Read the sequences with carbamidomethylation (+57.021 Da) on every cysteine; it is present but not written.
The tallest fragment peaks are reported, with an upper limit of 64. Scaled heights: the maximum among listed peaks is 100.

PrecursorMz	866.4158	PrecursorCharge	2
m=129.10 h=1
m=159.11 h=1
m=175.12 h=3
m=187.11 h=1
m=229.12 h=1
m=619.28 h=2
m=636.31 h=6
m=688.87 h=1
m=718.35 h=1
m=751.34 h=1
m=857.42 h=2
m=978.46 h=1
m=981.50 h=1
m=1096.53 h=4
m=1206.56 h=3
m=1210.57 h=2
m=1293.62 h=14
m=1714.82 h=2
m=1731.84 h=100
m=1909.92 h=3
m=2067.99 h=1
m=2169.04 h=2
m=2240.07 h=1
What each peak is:
y1 +R: 175.12
y5: 636.31
y6 +D: 751.34
y11: 1293.62
b9: 981.50
b10 +D: 1096.53
b11 +N: 1210.57
y5-NH3: 619.28
precursor-H2O^2: 857.42
precursor: 1731.84
Shortlist: {"[-17.0265]-QVLDATVRDDNPYSR": "90%"}
Modifications: cyclisation to pyroglutamate on the N-terminus
Chemical formula: C73H114N22O27
Mass error: -3.1 ppm
Intensity explained: 87%
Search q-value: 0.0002
Source protein: Ubiquitin-like modifier-activating enzyme 5 (Tb09.160.4430, Q38EW4)
Organism: Trypanosoma brucei
Measured neutral mass: 1730.817 Da
Residues the ladder does not order: Q1-D4, A5-D9, P12-S14

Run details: Sample: Trypanosoma brucei. Experimental condition: material: cells; time: bloodstream form. The digesting enzyme was trypsin. Instrument for these spectra: Q Exactive. These are deconvoluted peaks, so an ion of higher charge, the precursor included, can appear at its 1+ m/z.